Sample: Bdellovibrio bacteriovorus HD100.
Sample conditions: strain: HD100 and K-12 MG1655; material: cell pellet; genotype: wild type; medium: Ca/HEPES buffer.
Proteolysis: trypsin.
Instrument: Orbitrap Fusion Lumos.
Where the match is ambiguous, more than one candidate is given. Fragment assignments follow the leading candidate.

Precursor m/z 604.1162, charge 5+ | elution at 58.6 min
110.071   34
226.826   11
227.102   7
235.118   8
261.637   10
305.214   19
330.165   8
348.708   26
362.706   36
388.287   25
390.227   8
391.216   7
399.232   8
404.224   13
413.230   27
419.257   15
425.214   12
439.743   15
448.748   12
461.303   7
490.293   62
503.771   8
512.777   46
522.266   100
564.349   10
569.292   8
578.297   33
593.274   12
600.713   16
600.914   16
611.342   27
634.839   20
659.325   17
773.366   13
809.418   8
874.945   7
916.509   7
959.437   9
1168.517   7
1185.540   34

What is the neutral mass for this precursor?
The expression (m/z − 1.00728) × 5 evaluates to 3015.545 Da.

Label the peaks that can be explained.
425.214 (y(3) +YSR), 522.266 (y(4) +P), 261.637 (y(4)^2), 659.325 (y(5) +H), 330.165 (y(5)^2), 773.366 (y(6) +N), 959.437 (y(7) +W), 1185.540 (y(9) +PE), 593.274 (y(9)^2), 809.418 (y(10)^2 +K(+304.21)), 874.945 (y(11)^2 +M), 419.257 (b(1) +(+304.21)-N), 490.293 (b(2) +A), 362.706 (b(4)^2 +PH), 413.230 (b(5)^2 +T), 448.748 (b(6)^2 +A), 512.777 (b(7)^2 +Q), 578.297 (b(8)^2 +M), 634.839 (b(9)^2 +L), 916.509 (b(11)^2 +MK(+304.21)), 611.342 (b(11)^3), 1168.517 (y(9)-17), 404.224 (b(5)-18^2), 439.743 (b(6)-18^2), 503.771 (b(7)-18^2), 569.292 (b(8)-18^2), 600.713 (precursor-17^5), 227.102 (int. PE), 235.118 (int. PH), 564.349 (int. MK(+304.21)), 110.071 (immonium H), 305.214 (intact tag), 600.914 (precursor-17^5 M+1)

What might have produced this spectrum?
(+304.21)-NAPHTAQMLMK(+304.21)PEWNHPYSR (high)

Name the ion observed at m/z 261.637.
Ion y(4)^2 is the peak at m/z 261.637: the last 4 residues (PYSR), charge 2+.